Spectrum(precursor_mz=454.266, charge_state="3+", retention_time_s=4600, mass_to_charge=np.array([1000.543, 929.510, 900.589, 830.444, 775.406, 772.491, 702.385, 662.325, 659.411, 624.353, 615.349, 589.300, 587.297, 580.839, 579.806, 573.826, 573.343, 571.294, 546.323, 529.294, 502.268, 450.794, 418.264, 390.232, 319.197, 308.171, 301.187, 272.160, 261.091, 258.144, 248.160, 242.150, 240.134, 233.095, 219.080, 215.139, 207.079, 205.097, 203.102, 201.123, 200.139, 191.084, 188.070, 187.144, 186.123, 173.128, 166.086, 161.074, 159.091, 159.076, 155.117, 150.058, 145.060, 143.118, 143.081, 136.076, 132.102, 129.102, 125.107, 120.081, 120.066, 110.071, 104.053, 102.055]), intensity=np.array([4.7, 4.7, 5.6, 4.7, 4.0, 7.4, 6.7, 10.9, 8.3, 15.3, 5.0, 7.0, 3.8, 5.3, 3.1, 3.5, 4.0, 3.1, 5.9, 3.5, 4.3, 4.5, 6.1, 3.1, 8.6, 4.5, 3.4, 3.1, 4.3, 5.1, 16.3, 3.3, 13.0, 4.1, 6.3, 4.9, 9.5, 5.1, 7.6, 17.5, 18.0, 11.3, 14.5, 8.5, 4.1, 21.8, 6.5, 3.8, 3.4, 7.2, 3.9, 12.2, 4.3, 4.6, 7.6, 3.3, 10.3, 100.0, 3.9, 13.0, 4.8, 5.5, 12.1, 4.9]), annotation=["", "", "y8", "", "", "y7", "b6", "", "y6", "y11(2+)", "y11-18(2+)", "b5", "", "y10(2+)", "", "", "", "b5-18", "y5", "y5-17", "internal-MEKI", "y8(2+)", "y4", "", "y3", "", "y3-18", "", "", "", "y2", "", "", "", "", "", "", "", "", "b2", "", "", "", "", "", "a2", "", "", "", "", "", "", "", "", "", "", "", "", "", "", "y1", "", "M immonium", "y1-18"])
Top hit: LSMEKIIQVAKT
Confidence: confident, 99%
Close rivals: none close
PTMs: none; Molecular formula: C60H109N15O18S; Backbone bonds with an ion: 10 of 11; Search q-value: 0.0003; From protein: Methylcrotonoyl-CoA carboxylase subunit alpha, mitochondrial (MCCC1, Q96RQ3); Residues: 108-119; Neutral mass: 1359.776 Da; Specificity: one end was not made by the enzyme; Stretches of unproven order: M3-E4

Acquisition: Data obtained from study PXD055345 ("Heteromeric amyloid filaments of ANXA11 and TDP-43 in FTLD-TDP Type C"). Organism: Homo sapiens. Sample details: material: prefrontal cortex, sarkosyl-insoluble filament extract; clinical group: FTLD-TDP type C; extract: sarkosyl-insoluble, chymotrypsin digest; fraction: 2. For digestion, chymotrypsin was used. Precursors were fragmented using HCD; instrument: Q Exactive Plus.